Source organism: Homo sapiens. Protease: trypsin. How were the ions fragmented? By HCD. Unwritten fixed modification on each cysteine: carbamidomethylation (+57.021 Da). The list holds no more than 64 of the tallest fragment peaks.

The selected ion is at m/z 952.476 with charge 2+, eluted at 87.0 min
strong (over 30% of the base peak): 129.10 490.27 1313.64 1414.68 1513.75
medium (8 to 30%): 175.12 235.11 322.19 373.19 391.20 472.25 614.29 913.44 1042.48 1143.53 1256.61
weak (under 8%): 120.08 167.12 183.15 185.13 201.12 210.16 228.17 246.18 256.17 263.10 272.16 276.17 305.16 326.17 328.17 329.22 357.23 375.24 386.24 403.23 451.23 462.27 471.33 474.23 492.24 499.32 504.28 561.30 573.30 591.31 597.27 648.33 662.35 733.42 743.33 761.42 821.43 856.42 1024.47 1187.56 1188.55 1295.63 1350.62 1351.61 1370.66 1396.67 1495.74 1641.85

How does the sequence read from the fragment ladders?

The precursor sits at m/z 952.476 with charge 2+, so the neutral mass is 1902.937 Da.

y ions, from the C-terminus, starting at water plus a proton (19.018):
y1 175.12: +156.10 = R
y2 322.19: +147.07 = F
y3 451.23: +129.04 = E
y4 614.29: +163.06 = Y
y5 743.33: +129.04 = E
y6 856.42: +113.09 = L/I
y7 913.44: +57.02 = G
y8 1042.48: +129.04 = E
y9 1143.53: +101.05 = T
y10 1256.61: +113.08 = L/I
y11 1313.64: +57.03 = G
y12 1414.68: +101.04 = T
y13 1513.75: +99.07 = V
y14 1641.85: +128.10 = K
MH+ - last y ion: 262.09 = a gap (could be D + F, or M + M, in either order)

b series, N-terminal residue first, counted from a proton (1.007):
b2 263.10: +262.09 = a gap (could be D + F, or M + M, in either order)
b3 391.20: +128.10 = K
b4 490.27: +99.07 = V
b5 591.31: +101.04 = T
b6 648.33: +57.02 = G
b7 761.42: +113.09 = L/I

These steps get as far as {262.09}KVTGLTEGLEYEFR, leaving the gaps open. L stands for leucine or isoleucine, which have the same mass.

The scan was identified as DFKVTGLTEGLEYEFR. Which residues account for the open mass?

262.09: DF, 262.095 by calculation
Its calculated mass is 1902.936 Da, and the precursor gives 1902.937.

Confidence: 99%
Peak assignments: y1 at 175.12, y2 at 322.19, y3 at 451.23, y4 at 614.29, y5 at 743.33, y6 at 856.42, y7 at 913.44, y8 at 1042.48, y9 at 1143.53, y10 at 1256.61, y11 at 1313.64, y12 at 1414.68, y13 at 1513.75, y14 at 1641.85, y14²⁺ at 821.43, b2 at 263.10, b3 at 391.20, b4 at 490.27, b5 at 591.31, b6 at 648.33, b7 at 761.42, y2-NH3 at 305.16, y4-NH3 at 597.27, y8-H2O at 1024.47, y11-H2O at 1295.63, y12-H2O at 1396.67, y13-H2O at 1495.74, b3-H2O at 373.19, b4-H2O at 472.25, b5-H2O at 573.30, a2 at 235.11, a4 at 462.27, a7 at 733.42, internal-VT at 201.12, internal-KV at 228.17, internal-TGL at 272.16, internal-FK at 276.17, internal-KVT at 329.22, internal-FKV at 375.24, internal-KVTG at 386.24, Imm-F at 120.08